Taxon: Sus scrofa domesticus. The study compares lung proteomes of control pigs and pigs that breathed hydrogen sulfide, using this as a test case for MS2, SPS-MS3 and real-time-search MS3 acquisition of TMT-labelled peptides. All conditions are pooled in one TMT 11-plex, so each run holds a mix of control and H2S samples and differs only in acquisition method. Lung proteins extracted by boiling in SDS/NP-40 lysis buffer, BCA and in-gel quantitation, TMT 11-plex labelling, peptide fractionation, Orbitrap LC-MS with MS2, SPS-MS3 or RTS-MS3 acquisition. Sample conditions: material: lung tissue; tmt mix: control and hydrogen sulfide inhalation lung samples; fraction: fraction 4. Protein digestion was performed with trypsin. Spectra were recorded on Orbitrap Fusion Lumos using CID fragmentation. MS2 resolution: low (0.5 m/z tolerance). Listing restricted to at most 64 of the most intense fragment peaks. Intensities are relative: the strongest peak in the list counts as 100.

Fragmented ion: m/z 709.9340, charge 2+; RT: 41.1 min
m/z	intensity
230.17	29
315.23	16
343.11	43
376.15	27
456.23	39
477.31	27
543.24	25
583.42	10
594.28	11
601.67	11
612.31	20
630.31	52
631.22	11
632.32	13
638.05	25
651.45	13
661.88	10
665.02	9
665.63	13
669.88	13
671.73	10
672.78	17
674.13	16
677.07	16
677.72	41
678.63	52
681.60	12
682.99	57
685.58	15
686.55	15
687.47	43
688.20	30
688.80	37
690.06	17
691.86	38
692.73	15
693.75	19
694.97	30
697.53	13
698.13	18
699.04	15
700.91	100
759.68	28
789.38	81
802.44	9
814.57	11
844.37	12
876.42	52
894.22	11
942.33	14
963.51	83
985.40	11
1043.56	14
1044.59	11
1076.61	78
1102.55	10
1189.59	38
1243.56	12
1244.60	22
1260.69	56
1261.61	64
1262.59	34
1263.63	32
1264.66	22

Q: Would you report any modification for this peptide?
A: Yes; a TMT 6/10/11-plex tag on the N-terminus and a TMT 6/10/11-plex tag on K9.

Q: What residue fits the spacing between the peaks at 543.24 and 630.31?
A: Measured gap 87.07 versus residue mass 87.03: a match to serine (S).

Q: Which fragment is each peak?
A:
m/z 376.15: y1 +K(tmt)
m/z 477.31: y2 +T
m/z 789.38: y5 +PSQ
m/z 876.42: y6 +S
m/z 963.51: y7 +S
m/z 1076.61: y8 +L
m/z 343.11: b1 +(tmt)-L
m/z 456.23: b2 +L
m/z 543.24: b3 +S
m/z 630.31: b4 +S
m/z 942.33: b7 +PSQ
m/z 1043.56: b8 +T
m/z 612.31: b4-18
m/z 315.23: a1
m/z 700.91: precursor-18^2
m/z 631.22: b4 13C
m/z 1044.59: b8 13C

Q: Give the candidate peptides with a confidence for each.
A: (tmt)-LLSSPSQTK(tmt) (prob. 0.99)

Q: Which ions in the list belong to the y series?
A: y1, y2, y5, y6, y7 and y8.

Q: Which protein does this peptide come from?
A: Myosin IXB (MYO9B, A0A8D1EK30), residues 1357 to 1365; number of other genes with the same peptide: 44.